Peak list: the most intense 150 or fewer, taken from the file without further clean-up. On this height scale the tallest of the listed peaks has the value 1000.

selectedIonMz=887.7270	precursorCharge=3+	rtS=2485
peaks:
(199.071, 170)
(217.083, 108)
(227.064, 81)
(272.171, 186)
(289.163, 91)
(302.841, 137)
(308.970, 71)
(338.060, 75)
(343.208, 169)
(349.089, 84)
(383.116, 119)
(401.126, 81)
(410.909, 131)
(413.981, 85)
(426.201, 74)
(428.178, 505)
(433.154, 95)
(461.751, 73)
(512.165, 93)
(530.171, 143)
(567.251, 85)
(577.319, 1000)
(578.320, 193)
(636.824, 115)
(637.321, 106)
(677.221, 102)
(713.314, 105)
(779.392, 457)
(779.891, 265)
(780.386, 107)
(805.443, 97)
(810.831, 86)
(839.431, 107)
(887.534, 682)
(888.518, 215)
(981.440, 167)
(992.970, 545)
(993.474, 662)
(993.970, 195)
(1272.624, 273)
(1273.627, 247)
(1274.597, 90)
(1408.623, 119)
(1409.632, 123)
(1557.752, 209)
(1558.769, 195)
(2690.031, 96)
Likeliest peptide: EDSSEEPGTGDPSTPNQQLDPHAPR
Reliability: fairly confident
Also possible: none
Mods: none
Theoretical neutral mass: 2660.1586 Da
Share of listed intensity explained: 64%
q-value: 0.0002
Peak labels:
a2	217.083
b2-H2O	227.064
y2	272.171
y5^2	289.163
y3	343.208
b4-H2O	401.126
int. PGTGD	428.178
int. SSEE	433.154
b5-H2O	530.171
y5	577.319
y5 M+1	578.320
y11^2	636.824
y11^2 M+1	637.321
b6	677.221
y14^2	779.392
y14^2 M+1	779.891
y14^2 M+2	780.386
y19^2	992.970
y19^2 M+1	993.474
y19^2 M+2	993.970
y11	1272.624
y11 M+1	1273.627
y14	1557.752

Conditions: Organism of origin: Mus musculus. Cleaved with trypsin. Spectra from Q Exactive HF-X, fragmentation method HCD.